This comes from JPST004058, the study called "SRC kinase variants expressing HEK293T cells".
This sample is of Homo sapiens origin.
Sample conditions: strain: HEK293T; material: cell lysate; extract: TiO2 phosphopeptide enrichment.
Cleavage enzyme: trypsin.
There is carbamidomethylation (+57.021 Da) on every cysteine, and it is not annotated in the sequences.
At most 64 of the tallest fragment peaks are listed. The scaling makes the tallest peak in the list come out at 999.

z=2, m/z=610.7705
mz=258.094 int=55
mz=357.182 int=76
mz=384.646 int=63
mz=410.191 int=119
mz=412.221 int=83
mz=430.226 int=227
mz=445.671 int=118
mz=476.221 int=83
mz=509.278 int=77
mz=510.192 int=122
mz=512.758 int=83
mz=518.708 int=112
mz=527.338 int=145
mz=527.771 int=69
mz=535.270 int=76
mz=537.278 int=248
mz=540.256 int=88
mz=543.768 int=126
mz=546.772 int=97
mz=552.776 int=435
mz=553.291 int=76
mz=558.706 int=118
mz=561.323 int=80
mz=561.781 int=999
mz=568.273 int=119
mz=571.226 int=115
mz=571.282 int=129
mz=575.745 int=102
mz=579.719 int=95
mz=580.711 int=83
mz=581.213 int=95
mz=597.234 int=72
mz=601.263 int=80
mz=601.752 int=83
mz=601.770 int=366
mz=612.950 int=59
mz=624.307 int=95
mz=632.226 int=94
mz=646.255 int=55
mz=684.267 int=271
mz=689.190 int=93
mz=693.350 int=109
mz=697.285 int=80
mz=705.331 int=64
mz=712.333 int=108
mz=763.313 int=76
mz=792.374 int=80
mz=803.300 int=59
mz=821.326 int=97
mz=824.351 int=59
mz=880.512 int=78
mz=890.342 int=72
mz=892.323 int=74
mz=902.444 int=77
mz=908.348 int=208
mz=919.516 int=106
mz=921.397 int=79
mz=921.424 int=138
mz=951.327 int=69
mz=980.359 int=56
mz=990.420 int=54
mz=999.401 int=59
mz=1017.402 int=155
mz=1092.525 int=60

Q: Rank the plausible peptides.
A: ALQSHSS[+79.9663]PEGK - 98%

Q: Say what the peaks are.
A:
* 412.221 = y4-H2O
* 430.226 = y4
* 445.671 = y8-H2O^2+
* 510.192 = y9-NH3^2+
* 518.708 = y9^2+
* 537.278 = b5
* 561.781 = precursor-H3PO4^2+
* 597.234 = y5
* 601.770 = precursor-H2O^2+
* 624.307 = b6
* 684.267 = y6
* 803.300 = y7-H2O
* 821.326 = y7
* 890.342 = y8-H2O
* 908.348 = y8
* 999.401 = b9-H2O
* 1017.402 = b9